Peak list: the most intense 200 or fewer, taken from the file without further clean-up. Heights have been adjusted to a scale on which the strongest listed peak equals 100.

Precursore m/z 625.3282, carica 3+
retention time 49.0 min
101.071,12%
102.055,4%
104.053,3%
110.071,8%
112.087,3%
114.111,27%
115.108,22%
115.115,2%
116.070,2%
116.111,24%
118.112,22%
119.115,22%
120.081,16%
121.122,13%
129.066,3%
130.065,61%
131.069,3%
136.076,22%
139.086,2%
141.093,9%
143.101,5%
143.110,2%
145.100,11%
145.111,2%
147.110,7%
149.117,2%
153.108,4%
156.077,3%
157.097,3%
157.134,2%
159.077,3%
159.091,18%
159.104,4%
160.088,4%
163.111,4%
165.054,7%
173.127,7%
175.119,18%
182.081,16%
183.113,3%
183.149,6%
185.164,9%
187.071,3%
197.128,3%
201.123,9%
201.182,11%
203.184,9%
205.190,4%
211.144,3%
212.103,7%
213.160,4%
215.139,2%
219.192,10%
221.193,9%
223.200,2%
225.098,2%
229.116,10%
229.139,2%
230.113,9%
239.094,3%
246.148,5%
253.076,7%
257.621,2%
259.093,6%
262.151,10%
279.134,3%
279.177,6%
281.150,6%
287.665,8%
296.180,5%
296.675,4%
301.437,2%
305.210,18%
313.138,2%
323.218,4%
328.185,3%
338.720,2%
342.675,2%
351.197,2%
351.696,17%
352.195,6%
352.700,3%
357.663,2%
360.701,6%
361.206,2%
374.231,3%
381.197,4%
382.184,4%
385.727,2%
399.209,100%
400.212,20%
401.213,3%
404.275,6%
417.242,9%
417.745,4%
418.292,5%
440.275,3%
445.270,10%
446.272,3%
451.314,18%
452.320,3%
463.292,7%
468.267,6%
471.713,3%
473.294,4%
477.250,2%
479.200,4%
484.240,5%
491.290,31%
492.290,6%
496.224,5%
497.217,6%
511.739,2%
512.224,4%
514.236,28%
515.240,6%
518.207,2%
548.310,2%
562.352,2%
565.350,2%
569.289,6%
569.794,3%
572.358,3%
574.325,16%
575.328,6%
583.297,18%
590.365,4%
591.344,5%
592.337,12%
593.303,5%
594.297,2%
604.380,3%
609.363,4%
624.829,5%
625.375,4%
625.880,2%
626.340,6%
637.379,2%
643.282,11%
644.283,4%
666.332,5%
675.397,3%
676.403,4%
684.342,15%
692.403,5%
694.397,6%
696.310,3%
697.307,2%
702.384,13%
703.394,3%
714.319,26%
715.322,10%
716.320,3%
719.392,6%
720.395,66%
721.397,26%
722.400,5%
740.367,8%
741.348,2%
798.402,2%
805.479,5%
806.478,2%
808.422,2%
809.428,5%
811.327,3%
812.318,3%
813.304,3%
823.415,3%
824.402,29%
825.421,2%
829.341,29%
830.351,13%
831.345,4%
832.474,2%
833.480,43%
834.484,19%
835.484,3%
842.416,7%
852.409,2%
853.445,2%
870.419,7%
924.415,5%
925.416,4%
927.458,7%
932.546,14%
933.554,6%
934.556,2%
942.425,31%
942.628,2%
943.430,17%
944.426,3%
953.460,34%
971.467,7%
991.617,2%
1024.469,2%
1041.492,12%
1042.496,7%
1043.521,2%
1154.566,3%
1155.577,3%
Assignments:
m/z 175.119: y1 +R
m/z 262.151: y2 +S
m/z 399.209: y3 +H
m/z 514.236: y4 +N[+0.9840]
m/z 257.621: y4^2+
m/z 643.282: y5 +E
m/z 714.319: y6 +A
m/z 357.663: y6^2+
m/z 829.341: y7 +D
m/z 942.425: y8 +L
m/z 471.713: y8^2+
m/z 1041.492: y9 +V
m/z 1154.566: y10 +L
m/z 491.290: b1 +[+304.2054]-W
m/z 592.337: b2 +T
m/z 720.395: b3 +Q
m/z 833.480: b4 +L
m/z 932.546: b5 +V
m/z 381.197: y3-H2O
m/z 382.184: y3-NH3
m/z 496.224: y4-H2O
m/z 313.138: y5-H2O^2+
m/z 696.310: y6-H2O
m/z 811.327: y7-H2O
m/z 812.318: y7-NH3
m/z 924.415: y8-H2O
m/z 1024.469: y9-NH3
m/z 574.325: b2-H2O
m/z 702.384: b3-H2O
m/z 798.402: b11-NH3^2+
m/z 463.292: a1
m/z 692.403: a3
m/z 159.077: internal-DA-CO
m/z 185.164: internal-LV-CO
m/z 187.071: internal-DA
m/z 201.123: internal-LD-CO
m/z 212.103: internal-TQ-H2O
m/z 213.160: internal-LV
m/z 225.098: internal-HS
m/z 229.116: internal-LD
m/z 230.113: internal-TQ
m/z 328.185: internal-VLD
m/z 101.071: Imm-Q
m/z 102.055: Imm-E
m/z 110.071: Imm-H
m/z 112.087: Imm-R-NH3
m/z 159.091: Imm-W
m/z 305.210: whole tag
m/z 114.111: reporter ion
m/z 115.108: reporter ion
m/z 115.115: reporter ion
m/z 116.111: reporter ion
m/z 118.112: reporter ion
m/z 119.115: reporter ion
m/z 121.122: reporter ion
m/z 400.212: y3 iso1
m/z 401.213: y3 iso2
m/z 492.290: b1 iso1
m/z 515.240: y4 iso1
m/z 575.328: b2-H2O iso1
m/z 644.283: y5 iso1
m/z 697.307: y6-H2O iso1
m/z 703.394: b3-H2O iso1
m/z 715.322: y6 iso1
m/z 716.320: y6 iso2
m/z 721.397: b3 iso1
m/z 722.400: b3 iso2
m/z 830.351: y7 iso1
m/z 834.484: b4 iso1
m/z 835.484: b4 iso2
m/z 925.416: y8-H2O iso1
m/z 933.554: b5 iso1
m/z 934.556: b5 iso2
m/z 943.430: y8 iso1
m/z 944.426: y8 iso2
m/z 1042.496: y9 iso1
m/z 1155.577: y10 iso1
Proposed peptide: [+304.2054]-WTQLVLDAEN[+0.9840]HSR
Probability: 99%
Share of listed intensity explained: 57%
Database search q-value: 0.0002
Precursor neutral mass: 1872.963 Da
Residues the ladder does not order: none

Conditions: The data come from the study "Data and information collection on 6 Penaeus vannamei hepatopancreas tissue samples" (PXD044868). Biological source: Penaeus vannamei. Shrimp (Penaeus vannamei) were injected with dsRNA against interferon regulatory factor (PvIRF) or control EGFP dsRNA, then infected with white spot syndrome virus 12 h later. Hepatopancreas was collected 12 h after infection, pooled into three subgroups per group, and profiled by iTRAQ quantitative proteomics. The sample: material: hepatopancreas; treatment: white spot syndrome virus infection; time: 12 h post infection. The sample was digested using trypsin. Source instrument: Q Exactive HF.